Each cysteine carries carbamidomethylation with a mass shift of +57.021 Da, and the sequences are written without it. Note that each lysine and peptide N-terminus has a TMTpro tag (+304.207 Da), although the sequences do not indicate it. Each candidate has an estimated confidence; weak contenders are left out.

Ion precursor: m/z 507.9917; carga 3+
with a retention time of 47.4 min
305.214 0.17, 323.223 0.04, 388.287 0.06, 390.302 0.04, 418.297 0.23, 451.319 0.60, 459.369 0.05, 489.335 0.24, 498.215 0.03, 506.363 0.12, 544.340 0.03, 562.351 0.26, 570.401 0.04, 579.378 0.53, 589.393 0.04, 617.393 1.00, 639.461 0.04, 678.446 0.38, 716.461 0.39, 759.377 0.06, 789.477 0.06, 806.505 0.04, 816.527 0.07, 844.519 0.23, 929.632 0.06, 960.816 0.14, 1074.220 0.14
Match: LAQVQVQK
Confidence in the match: 0.99
Also possible: n/a
Formula: C56[13C]14H122N14[15N]4O18 | Calculated monoisotopic mass: 1520.9536 Da | Precursor error: -0.2 ppm | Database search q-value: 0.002 | Stretches of unproven order: none
Labelled peaks: whole tag = 305.214 | a1 = 390.302 | b1 = 418.297 | y1 = 451.319 | b2 = 489.335 | y2-NH3 = 562.351 | y2 = 579.378 | a3 = 589.393 | b3 = 617.393 | y3 = 678.446 | b4 = 716.461 | y4-NH3 = 789.477 | y4 = 806.505 | a5 = 816.527 | b5 = 844.519

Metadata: organism=Homo sapiens. Experimental condition: run type: fraction series; extract: whole proteome (no phospho-enrichment); tmt channels: vehicle (DMSO) or ALK inhibitor (AL1), monoculture or coculture with fibroblasts, 4 replicates each; fraction: 21. Proteins were proteolysed with trypsin. The mass spectrometer was Q Exactive.